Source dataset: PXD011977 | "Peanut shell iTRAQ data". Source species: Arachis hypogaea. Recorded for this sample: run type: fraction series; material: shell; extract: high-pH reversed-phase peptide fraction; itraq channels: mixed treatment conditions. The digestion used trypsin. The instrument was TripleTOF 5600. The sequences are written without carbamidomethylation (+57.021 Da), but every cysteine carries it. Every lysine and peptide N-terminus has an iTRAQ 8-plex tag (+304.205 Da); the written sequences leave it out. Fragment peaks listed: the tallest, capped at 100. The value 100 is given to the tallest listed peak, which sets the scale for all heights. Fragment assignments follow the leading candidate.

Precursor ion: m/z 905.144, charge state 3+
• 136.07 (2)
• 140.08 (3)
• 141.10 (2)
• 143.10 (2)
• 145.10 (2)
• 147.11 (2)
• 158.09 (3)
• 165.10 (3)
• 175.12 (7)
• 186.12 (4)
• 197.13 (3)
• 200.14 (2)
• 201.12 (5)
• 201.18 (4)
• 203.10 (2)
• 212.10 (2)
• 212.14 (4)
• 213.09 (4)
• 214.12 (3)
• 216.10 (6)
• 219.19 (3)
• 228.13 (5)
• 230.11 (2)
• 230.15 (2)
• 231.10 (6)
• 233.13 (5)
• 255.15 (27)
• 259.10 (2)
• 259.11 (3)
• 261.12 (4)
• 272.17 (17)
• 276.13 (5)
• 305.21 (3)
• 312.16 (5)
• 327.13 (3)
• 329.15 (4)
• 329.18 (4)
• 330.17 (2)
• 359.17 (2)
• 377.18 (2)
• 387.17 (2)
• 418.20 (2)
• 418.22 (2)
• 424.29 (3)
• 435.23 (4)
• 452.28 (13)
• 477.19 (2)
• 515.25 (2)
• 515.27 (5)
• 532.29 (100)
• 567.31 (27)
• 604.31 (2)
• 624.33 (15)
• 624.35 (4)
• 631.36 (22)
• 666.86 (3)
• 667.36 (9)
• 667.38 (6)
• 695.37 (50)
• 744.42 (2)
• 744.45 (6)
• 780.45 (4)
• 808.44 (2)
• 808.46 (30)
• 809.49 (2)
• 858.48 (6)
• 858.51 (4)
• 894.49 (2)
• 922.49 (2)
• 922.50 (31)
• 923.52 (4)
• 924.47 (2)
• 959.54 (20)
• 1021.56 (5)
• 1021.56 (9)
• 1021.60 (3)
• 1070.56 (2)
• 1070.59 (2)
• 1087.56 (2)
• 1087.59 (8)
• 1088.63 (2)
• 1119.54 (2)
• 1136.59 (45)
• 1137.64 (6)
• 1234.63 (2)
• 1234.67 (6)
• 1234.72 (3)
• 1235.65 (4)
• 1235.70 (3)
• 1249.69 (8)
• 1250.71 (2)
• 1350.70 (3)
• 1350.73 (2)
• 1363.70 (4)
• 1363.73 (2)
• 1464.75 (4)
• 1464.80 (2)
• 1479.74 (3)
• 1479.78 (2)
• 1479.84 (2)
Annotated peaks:
175.12	y1 +R
272.17	y2 +P
435.23	y3 +Y
532.29	y4 +P
631.36	y5 +V
744.45	y6 +L
858.48	y7 +N
959.54	y8 +T
1087.59	y9 +Q
1234.67	y10 +F
1363.70	y11 +E
1464.75	y12 +T
452.28	b1 +F
567.31	b2 +D
624.33	b3 +G
695.37	b4 +A
808.46	b5 +I
922.49	b6 +N
1021.56	b7 +V
1136.59	b8 +D
1249.69	b9 +I
1350.73	b10 +T
1479.78	b11 +E
158.09	y1-NH3
255.15	y2-NH3
418.20	y3-NH3
515.27	y4-NH3
1070.56	y9-NH3
1119.54	b8-NH3
424.29	a1
186.12	internal-NV-CO
197.13	internal-VP
200.14	internal-IN-CO
203.10	internal-TE-CO
212.10	internal-QT-H2O
213.09	internal-TE-H2O
214.12	internal-NV
216.10	internal-TN
228.13	internal-IN
230.11	internal-QT
231.10	internal-TE
233.13	internal-PY-CO
261.12	internal-PY
276.13	internal-FQ
312.16	internal-DIT-H2O
329.18	internal-TNL
330.17	internal-DIT
359.17	internal-FQT-H2O
377.18	internal-FQT
136.07	imm(Y)
305.21	cleaved tag
Peptide candidates: {"FDGAINVDITEFQTNLVPYPR": "99%"}
Modified residues: only the fixed ones; Elemental formula: C117[13C]7H189N30[15N]O37; Calculated monoisotopic mass: 2712.4066 Da; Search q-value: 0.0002; Species: Arachis hypogaea; Order not shown by the fragments: none